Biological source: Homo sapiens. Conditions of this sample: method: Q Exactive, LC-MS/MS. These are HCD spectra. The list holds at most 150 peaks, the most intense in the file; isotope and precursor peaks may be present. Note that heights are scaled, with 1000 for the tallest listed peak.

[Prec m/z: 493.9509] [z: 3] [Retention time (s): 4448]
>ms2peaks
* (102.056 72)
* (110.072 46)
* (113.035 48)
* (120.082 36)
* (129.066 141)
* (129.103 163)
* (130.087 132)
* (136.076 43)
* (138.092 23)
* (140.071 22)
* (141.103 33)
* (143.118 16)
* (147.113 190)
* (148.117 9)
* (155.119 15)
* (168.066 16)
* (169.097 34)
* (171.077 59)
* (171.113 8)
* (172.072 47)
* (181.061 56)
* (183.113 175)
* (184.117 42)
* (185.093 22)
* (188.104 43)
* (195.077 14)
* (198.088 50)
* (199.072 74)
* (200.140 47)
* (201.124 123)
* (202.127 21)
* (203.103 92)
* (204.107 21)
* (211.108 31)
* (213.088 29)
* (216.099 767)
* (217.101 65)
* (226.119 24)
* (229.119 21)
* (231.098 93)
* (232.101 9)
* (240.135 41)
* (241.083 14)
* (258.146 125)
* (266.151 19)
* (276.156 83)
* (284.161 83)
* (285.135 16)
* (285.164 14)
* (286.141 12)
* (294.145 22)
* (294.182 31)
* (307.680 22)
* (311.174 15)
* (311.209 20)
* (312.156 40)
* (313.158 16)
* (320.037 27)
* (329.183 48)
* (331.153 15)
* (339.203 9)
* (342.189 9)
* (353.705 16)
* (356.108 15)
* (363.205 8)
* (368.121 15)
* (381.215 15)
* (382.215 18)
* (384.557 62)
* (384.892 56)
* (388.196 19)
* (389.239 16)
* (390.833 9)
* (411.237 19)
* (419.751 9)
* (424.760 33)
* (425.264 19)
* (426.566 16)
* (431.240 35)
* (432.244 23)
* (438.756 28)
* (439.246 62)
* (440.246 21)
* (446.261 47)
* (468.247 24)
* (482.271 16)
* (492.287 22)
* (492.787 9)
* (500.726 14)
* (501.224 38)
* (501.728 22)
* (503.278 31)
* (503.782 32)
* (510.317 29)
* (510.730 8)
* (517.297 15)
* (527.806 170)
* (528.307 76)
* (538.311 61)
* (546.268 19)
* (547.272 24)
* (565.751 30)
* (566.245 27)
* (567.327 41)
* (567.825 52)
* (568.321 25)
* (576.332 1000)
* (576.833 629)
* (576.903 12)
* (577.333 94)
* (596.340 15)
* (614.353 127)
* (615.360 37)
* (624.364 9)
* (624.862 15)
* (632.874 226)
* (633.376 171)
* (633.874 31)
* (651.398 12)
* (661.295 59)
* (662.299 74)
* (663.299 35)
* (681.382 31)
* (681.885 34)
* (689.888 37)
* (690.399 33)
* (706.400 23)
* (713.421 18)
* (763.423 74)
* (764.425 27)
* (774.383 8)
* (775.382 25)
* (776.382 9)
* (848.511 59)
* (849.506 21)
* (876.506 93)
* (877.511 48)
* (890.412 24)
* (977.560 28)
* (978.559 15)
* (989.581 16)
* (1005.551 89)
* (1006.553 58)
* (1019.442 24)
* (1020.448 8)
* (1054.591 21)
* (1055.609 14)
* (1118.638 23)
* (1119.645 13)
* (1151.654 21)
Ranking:
1. TNLPANRVPAGLEK (99%)
Precursor mass error: +7.0 ppm
Intensity explained: 64%
Residues the ladder does not order: T1-N2, N6-R7
Annotated peaks:
y11^2	576.332
b2	216.099
y11^2 iso1	576.833
y12^2	632.874
y1	147.113
y12^2 iso1	633.376
y10^2	527.806
y1-18	129.103
internal-AG	129.066
y1-17	130.087
y6	614.353
y2-18	258.146
y11^2 iso2	577.333
y2	276.156
y10^2 iso1	528.307
b2-17	199.072
Imm-E	102.056
b2 iso1	217.101
y11^3	384.557
internal-PANR	439.246
internal-PANRV	538.311
y11^3 iso1	384.892
y11-18^2 iso1	567.825
b2-18	198.088
b3	329.183
y4	446.261
a2	188.104
y11-18^2	567.327
b3-17	312.156
y6 iso1	615.360
internal-PA	169.097
y13-17^2 iso1	681.885
internal-PA-28	141.103
y12^2 iso2	633.874
y13-17^2	681.382
internal-PAGLE	468.247
internal-PAG	226.119
y6^2	307.680
y9^2	492.287
internal-PANR iso1	440.246
y11	1151.654
y7	713.421
b9^2	482.271
b3-17 iso1	313.158
internal-GL-28	143.118
y3	389.239
y6-18	596.340
y5	517.297
b3-18	311.174
internal-PAGL	339.203
internal-ANR	342.189
y1 iso1	148.117
y9^2 iso1	492.787
y12-17^2	624.364
internal-GL	171.113